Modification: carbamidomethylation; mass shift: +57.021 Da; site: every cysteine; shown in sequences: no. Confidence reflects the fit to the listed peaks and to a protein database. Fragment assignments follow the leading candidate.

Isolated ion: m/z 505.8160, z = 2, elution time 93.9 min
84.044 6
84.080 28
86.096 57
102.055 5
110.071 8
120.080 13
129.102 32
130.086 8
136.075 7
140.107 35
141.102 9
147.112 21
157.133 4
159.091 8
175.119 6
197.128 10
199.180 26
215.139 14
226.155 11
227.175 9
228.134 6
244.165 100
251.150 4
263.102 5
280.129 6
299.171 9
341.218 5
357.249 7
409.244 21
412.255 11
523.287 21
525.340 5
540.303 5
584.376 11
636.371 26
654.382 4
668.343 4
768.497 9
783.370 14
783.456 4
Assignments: y1 (147.112) | y2 (244.165) | y3 (357.249) | b6 (654.382) | y1-H2O (129.102) | y1-NH3 (130.086) | y2-H2O (226.155) | b5-H2O (523.287) | b6-H2O (636.371) | int LL-CO (199.180) | int LL (227.175) | Imm-K-NH3 (84.080) | Imm-L/I (86.096)
Peptide: KDSLPLLPK
Estimated confidence: strong
PTMs: none
Monoisotopic mass: 1009.6172 Da
Matched intensity: 59%
Bonds covered: 3 of 8
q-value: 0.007
Residues the ladder does not order: K1-L6

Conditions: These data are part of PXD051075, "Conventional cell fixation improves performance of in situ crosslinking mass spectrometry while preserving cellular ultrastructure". The study's record names Escherichia coli and Homo sapiens. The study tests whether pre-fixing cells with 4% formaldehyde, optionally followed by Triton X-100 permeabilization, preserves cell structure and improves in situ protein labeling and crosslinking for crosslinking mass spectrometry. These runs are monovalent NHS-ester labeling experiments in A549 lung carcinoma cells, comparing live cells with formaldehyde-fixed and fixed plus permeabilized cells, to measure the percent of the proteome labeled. Sample details: strain: A549; material: cells; treatment: 4% formaldehyde fixation; dose: 1 mM labeling reagent; time: 30 min labeling; medium: Ham's F-12K with 10% FBS. Protein cleavage by trypsin. Peptides were fragmented with HCD and the spectra were recorded on Orbitrap Eclipse.